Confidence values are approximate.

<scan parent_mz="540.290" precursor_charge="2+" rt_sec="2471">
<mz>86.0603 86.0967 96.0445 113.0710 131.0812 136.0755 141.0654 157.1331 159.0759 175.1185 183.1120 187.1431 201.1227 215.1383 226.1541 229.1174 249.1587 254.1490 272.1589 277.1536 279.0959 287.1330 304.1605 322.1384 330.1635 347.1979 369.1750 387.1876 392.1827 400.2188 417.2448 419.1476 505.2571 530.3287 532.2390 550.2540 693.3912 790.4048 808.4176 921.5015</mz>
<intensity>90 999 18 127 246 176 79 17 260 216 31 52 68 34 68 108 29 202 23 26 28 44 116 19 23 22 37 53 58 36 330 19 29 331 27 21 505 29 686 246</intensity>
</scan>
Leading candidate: EISGYIIER (0.99)
Chemical formula: C48H78N12O16; Share of listed intensity explained: 57%; Bond coverage: 6 of 8; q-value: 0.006; Protein match: Titin (TTN, Q8WZ42); Species: Homo sapiens
Fragment annotation: 86.0967 is L/I immonium; 136.0755 is Y immonium; 175.1185 is y1; 183.1120 is int(IS-H2O); 201.1227 is int(IS); 215.1383 is a2; 249.1587 is int(YI-CO); 277.1536 is int(YI); 287.1330 is y2-NH3; 304.1605 is y2; 330.1635 is b3; 347.1979 is y5^2; 369.1750 is b4-H2O; 387.1876 is b4; 400.2188 is y3-NH3; 417.2448 is y3; 530.3287 is y4; 532.2390 is b5-H2O; 550.2540 is b5; 693.3912 is y5

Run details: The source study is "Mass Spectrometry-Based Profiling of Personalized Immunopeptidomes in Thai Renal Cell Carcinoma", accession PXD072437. The sample was obtained from Homo sapiens. Sample details: material: kidney tumour tissue; clinical group: renal cell carcinoma; extract: HLA class I immunopeptides (W6/32 immunoprecipitation); fraction: 4. Peptides analyzed as is, no protease digest. Instrument | Q Exactive HF.